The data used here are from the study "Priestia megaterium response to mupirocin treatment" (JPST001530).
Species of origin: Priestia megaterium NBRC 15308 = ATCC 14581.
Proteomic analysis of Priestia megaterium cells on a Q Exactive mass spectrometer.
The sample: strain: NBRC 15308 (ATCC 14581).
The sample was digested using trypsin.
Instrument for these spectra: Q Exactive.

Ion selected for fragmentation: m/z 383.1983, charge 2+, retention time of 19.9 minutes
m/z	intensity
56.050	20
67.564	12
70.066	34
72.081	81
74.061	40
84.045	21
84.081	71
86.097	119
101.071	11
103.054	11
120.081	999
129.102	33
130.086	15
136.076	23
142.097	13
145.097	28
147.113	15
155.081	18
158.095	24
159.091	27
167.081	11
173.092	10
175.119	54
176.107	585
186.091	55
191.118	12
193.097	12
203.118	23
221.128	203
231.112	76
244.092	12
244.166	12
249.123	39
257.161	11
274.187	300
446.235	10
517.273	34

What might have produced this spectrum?
FTAGDVR
Assignment confidence: 95%
Alternative assignments: none found

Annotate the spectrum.
imm(V) at 72.081, imm(T) at 74.061, imm(F) at 120.081, internal TA-CO at 145.097, internal TA-H2O at 155.081, y1-NH3 at 158.095, internal TA at 173.092, y1 at 175.119, a2 at 221.128, b2-H2O at 231.112, internal AGD at 244.092, b2 at 249.123, y2-NH3 at 257.161, y2 at 274.187, y4 at 446.235, y5 at 517.273

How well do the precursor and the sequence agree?
With a calculated m/z of 383.1981, the error comes to +0.4 ppm.

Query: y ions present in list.
y1, y2, y4 and y5.